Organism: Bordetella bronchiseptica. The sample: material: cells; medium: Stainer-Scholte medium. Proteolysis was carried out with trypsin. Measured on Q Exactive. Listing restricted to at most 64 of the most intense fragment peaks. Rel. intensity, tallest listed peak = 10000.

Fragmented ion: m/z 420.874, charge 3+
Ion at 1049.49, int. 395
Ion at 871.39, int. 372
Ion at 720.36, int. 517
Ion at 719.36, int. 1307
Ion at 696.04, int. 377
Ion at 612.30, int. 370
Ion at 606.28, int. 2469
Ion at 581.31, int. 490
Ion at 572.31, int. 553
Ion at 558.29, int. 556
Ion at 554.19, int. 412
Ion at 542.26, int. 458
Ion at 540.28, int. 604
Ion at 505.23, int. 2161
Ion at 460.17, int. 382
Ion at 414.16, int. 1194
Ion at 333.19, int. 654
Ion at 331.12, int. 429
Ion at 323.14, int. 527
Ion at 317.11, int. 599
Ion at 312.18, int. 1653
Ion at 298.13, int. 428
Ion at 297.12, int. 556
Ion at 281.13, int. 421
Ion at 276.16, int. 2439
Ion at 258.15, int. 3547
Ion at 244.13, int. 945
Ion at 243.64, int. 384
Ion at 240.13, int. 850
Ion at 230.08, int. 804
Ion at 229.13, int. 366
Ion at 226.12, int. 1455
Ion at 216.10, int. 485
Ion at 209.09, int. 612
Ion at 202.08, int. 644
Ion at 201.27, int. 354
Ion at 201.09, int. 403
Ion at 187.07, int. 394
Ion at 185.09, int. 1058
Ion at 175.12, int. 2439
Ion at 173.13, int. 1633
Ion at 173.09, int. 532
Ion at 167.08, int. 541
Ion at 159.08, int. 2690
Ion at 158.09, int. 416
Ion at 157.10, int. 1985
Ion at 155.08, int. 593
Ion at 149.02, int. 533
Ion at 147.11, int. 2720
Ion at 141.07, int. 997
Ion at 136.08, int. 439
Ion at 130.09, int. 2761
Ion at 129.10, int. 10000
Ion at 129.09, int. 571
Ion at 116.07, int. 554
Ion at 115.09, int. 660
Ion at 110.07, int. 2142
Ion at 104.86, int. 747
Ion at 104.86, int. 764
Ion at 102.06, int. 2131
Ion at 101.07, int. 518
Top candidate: PSNDKLTGGDEK (99%)
Modifications: none
Calculated mass: 1259.5994 Da
Share of listed intensity explained: 54%
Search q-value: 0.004
Organism: Bordetella bronchiseptica
Precursor neutral mass: 1259.600 Da
Fragment ions:
Ion at 1049.49, int. 395 (unassigned)
Ion at 871.39, int. 372 (unassigned)
Ion at 720.36, int. 517 (unassigned)
Ion at 719.36, int. 1307 (y7)
Ion at 696.04, int. 377 (unassigned)
Ion at 612.30, int. 370 (unassigned)
Ion at 606.28, int. 2469 (y6)
Ion at 581.31, int. 490 (unassigned)
Ion at 572.31, int. 553 (unassigned)
Ion at 558.29, int. 556 (unassigned)
Ion at 554.19, int. 412 (unassigned)
Ion at 542.26, int. 458 (b5)
Ion at 540.28, int. 604 (unassigned)
Ion at 505.23, int. 2161 (y5)
Ion at 460.17, int. 382 (unassigned)
Ion at 414.16, int. 1194 (b4)
Ion at 333.19, int. 654 (unassigned)
Ion at 331.12, int. 429 (int. TGGD)
Ion at 323.14, int. 527 (unassigned)
Ion at 317.11, int. 599 (int. SND)
Ion at 312.18, int. 1653 (unassigned)
Ion at 298.13, int. 428 (unassigned)
Ion at 297.12, int. 556 (unassigned)
Ion at 281.13, int. 421 (b3-H2O)
Ion at 276.16, int. 2439 (y2)
Ion at 258.15, int. 3547 (y2-H2O)
Ion at 244.13, int. 945 (unassigned)
Ion at 243.64, int. 384 (unassigned)
Ion at 240.13, int. 850 (unassigned)
Ion at 230.08, int. 804 (int. GGD)
Ion at 229.13, int. 366 (unassigned)
Ion at 226.12, int. 1455 (unassigned)
Ion at 216.10, int. 485 (int. TGG)
Ion at 209.09, int. 612 (unassigned)
Ion at 202.08, int. 644 (unassigned)
Ion at 201.27, int. 354 (unassigned)
Ion at 201.09, int. 403 (unassigned)
Ion at 187.07, int. 394 (unassigned)
Ion at 185.09, int. 1058 (b2)
Ion at 175.12, int. 2439 (unassigned)
Ion at 173.13, int. 1633 (unassigned)
Ion at 173.09, int. 532 (unassigned)
Ion at 167.08, int. 541 (b2-H2O)
Ion at 159.08, int. 2690 (unassigned)
Ion at 158.09, int. 416 (unassigned)
Ion at 157.10, int. 1985 (a2)
Ion at 155.08, int. 593 (unassigned)
Ion at 149.02, int. 533 (unassigned)
Ion at 147.11, int. 2720 (y1)
Ion at 141.07, int. 997 (unassigned)
Ion at 136.08, int. 439 (unassigned)
Ion at 130.09, int. 2761 (y1-NH3)
Ion at 129.10, int. 10000 (y1-H2O)
Ion at 129.09, int. 571 (unassigned)
Ion at 116.07, int. 554 (unassigned)
Ion at 115.09, int. 660 (unassigned)
Ion at 110.07, int. 2142 (unassigned)
Ion at 104.86, int. 747 (unassigned)
Ion at 104.86, int. 764 (unassigned)
Ion at 102.06, int. 2131 (imm E)
Ion at 101.07, int. 518 (unassigned)